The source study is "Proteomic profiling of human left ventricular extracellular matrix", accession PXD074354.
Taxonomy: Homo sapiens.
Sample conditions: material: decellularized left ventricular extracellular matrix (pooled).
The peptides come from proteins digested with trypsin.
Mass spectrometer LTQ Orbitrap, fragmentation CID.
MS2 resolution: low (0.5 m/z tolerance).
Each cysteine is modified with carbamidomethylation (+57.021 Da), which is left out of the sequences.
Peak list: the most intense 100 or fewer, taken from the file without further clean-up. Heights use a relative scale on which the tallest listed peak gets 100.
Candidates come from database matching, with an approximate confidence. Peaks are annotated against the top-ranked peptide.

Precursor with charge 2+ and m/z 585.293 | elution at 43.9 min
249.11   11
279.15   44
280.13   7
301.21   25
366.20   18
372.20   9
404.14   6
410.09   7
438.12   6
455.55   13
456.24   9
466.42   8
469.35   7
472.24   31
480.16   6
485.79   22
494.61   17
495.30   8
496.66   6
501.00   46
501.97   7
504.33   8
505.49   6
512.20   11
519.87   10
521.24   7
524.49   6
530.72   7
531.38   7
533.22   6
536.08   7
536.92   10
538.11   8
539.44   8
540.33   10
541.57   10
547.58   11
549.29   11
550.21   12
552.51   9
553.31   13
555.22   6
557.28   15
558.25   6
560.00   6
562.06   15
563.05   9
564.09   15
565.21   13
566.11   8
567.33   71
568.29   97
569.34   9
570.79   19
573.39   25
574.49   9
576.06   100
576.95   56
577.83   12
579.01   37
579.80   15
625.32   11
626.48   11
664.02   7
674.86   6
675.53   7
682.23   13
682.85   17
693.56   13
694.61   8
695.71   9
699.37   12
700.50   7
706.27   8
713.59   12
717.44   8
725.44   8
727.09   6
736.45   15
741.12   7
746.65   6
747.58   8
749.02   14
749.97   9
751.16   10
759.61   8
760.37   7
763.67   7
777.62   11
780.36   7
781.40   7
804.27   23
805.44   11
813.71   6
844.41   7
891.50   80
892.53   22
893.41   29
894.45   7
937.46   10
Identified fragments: 279.15 y2, 366.20 y3, 495.30 y4, 780.36 y6, 893.41 y7, 675.53 b5, 891.50 b7, 372.20 b3-H2O, 249.11 a2, 576.06 prec-H2O(2+), 892.53 b7 iso1, 894.45 y7 iso1
Hits:
* YILREESPY (confidence 98%)
PTMs: none
Formula: C54H80N12O17
Calculated mass: 1168.5764 Da
Matched intensity: 23%
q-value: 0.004
From protein: Four and a half LIM domains protein 2 (FHL2, Q14192)
Location: 19-27
Specificity: one end was not made by the enzyme